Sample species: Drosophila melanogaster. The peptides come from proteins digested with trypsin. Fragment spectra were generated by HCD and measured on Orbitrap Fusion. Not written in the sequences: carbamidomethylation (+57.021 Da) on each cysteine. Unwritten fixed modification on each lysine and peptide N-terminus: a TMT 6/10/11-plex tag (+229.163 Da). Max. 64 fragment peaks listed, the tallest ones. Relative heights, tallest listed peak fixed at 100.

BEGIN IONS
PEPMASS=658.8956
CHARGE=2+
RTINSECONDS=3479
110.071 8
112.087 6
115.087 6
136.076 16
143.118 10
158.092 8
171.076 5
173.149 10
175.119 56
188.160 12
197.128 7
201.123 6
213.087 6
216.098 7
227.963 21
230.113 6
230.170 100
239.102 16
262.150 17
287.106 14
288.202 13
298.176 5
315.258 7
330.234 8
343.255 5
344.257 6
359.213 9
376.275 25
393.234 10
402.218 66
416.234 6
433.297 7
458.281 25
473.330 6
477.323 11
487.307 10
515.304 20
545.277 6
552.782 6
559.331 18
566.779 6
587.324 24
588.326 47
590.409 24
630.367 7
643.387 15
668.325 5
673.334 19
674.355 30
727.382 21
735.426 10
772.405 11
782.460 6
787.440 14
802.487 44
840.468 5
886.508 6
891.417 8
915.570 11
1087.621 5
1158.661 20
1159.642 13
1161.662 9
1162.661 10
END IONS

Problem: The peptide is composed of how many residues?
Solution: 8 residues long.

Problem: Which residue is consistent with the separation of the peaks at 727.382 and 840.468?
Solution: The difference is 113.086, which corresponds to leucine or isoleucine (L/I), residue mass 113.084.

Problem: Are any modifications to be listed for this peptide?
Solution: Nope.

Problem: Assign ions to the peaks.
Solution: 376.275 [y1 +K], 477.323 [y2 +T], 590.409 [y3 +L], 802.487 [y5 +PD], 915.570 [y6 +I], 402.218 [b2 +GD], 515.304 [b3 +I], 727.382 [b5 +PD], 840.468 [b6 +L], 393.234 [y5-NH3 2+], 487.307 [a3], 230.170 [intact tag]

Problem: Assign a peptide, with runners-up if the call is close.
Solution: GDIPDLTK, 0.99